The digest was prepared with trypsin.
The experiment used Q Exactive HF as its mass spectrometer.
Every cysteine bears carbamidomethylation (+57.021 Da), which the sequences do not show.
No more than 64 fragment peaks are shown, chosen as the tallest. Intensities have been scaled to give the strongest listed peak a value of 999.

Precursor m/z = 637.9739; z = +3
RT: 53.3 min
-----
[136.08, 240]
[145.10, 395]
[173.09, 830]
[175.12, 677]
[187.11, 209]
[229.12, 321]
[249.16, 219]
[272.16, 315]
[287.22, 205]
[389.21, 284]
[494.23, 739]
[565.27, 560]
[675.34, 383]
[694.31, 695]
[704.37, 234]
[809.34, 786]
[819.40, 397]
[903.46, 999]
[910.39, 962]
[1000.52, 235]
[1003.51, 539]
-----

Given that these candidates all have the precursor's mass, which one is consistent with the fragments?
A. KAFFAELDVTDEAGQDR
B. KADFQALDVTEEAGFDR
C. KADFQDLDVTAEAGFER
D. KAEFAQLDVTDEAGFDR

D; KAEFAQLDVTDEAGFDR.

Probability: 0.99
Peak assignments: 175.12 = y1 | 229.12 = internal LD | 494.23 = y4 | 565.27 = y5 | 675.34 = b6 | 694.31 = y6 | 809.34 = y7 | 903.46 = b8 | 910.39 = y8